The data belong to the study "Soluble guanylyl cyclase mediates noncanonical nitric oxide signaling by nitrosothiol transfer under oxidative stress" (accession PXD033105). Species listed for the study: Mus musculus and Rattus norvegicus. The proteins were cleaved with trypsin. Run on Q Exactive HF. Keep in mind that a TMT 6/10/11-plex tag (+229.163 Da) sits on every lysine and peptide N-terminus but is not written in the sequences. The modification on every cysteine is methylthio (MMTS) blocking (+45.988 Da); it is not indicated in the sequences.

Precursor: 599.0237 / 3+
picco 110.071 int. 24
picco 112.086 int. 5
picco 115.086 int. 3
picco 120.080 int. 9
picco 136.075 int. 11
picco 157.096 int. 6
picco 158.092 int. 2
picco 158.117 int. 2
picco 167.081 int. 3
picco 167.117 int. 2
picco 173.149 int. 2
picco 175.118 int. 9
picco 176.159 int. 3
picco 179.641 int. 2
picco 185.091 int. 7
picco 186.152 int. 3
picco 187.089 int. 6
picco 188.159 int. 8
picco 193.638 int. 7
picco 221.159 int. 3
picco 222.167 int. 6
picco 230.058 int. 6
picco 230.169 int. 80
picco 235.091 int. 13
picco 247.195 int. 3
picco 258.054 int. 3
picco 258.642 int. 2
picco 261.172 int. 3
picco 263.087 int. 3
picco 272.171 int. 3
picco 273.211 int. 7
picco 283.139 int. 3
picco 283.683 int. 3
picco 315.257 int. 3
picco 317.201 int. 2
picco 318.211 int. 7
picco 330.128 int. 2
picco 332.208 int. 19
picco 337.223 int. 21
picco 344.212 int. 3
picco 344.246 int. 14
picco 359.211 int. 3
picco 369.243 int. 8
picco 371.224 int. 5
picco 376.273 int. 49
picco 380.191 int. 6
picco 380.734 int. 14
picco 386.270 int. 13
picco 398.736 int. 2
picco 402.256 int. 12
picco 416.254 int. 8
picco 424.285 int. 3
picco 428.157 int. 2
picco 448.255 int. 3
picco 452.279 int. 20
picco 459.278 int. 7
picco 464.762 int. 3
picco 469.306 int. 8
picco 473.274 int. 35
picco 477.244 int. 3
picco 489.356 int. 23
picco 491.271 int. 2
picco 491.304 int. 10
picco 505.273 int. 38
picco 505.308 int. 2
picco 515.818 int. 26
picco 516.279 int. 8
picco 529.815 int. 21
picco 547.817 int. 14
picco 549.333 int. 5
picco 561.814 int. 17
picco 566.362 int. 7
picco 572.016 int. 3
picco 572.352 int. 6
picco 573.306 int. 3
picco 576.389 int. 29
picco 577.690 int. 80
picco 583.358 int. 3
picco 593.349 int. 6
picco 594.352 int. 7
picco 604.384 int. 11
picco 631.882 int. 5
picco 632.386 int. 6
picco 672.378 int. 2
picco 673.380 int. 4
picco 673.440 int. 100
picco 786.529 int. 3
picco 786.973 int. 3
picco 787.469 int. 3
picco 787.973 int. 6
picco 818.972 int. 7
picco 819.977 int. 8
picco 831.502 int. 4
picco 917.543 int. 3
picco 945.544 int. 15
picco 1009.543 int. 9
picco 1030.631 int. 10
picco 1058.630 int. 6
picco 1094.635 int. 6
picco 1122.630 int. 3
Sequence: RM[Oxidation]PPPANLPSLK (99%)
PTMs: oxidation on M2
Chemical formula: C75[13C]8H141N19[15N]2O20S
Monoisotopic mass: 1794.0592 Da
Matched intensity: 54%
Bond coverage: 9 of 11
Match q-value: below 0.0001
Neutral mass: 1794.049 Da
Residues whose order the peaks leave open: P4-A6
Identified fragments: y1 376.27; y2 489.36; y3 576.39; y4 673.44; y4 2+ 337.22; y5 786.53; y9 2+ 583.36; y10 2+ 631.88; b1 386.27; b1 2+ 193.64; b6 2+ 448.26; b7 1009.54; b7 2+ 505.27; b8 1122.63; b8 2+ 561.81; b2-CH4SO 469.31; b2-NH3 516.28; b2-NH3 2+ 258.64; b3-CH4SO 566.36; b6-CH4SO 831.50; b7-CH4SO 945.54; b8-CH4SO 1058.63; a2 505.31; a8 1094.64; precursor-CH4SO 3+ 577.69; precursor-NH3 3+ 593.35; internal-PAN 283.14; internal-PPAN 380.19; internal-PPPAN 477.24; R-NH3 immonium 112.09; intact tag 230.17; y10 2+ isotope 632.39